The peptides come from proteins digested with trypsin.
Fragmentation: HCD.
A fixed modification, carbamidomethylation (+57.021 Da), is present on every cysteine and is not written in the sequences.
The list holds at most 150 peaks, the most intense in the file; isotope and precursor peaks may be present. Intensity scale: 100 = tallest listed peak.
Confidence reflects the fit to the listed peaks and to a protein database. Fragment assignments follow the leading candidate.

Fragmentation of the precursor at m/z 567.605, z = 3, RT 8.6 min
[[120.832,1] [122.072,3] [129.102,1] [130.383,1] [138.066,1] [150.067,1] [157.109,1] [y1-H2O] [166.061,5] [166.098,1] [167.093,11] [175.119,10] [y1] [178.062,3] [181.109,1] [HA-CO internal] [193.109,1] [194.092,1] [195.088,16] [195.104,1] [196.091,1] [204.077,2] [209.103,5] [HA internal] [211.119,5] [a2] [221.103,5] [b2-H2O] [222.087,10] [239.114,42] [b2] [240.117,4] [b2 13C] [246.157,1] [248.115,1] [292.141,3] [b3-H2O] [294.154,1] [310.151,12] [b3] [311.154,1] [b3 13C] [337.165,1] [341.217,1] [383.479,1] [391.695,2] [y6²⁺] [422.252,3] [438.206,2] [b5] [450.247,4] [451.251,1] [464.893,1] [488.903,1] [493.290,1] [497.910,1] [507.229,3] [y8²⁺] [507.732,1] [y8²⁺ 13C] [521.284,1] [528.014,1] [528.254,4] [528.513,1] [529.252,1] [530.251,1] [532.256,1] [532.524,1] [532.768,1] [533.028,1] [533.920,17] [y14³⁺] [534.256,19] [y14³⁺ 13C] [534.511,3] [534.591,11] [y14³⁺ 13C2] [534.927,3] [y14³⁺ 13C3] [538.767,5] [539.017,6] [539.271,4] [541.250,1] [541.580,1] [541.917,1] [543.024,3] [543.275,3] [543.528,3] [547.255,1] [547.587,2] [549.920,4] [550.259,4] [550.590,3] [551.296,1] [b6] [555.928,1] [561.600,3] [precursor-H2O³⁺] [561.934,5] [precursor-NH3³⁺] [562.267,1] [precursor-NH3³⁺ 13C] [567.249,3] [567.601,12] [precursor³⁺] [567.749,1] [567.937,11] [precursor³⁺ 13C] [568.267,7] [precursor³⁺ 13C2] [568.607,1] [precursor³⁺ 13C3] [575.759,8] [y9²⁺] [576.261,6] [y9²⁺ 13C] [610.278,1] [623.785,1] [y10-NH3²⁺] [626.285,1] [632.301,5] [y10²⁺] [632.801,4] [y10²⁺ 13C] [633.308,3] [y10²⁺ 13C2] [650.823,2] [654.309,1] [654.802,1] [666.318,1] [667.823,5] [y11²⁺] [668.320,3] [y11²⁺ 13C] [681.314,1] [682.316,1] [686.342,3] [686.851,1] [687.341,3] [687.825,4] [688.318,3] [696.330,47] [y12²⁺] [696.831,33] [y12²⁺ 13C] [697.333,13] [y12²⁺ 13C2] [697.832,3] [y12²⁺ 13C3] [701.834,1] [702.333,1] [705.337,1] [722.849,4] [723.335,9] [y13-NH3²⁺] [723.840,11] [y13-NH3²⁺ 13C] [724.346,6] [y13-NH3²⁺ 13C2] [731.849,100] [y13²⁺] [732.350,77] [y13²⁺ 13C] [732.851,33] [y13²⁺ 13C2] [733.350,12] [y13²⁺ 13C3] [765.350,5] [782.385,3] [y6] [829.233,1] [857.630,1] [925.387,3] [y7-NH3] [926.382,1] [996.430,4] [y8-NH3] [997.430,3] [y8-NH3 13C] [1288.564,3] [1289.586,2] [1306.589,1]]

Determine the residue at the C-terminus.
R, arginine.

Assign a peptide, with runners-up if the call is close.
1. THAGALHACPHCGRR	confident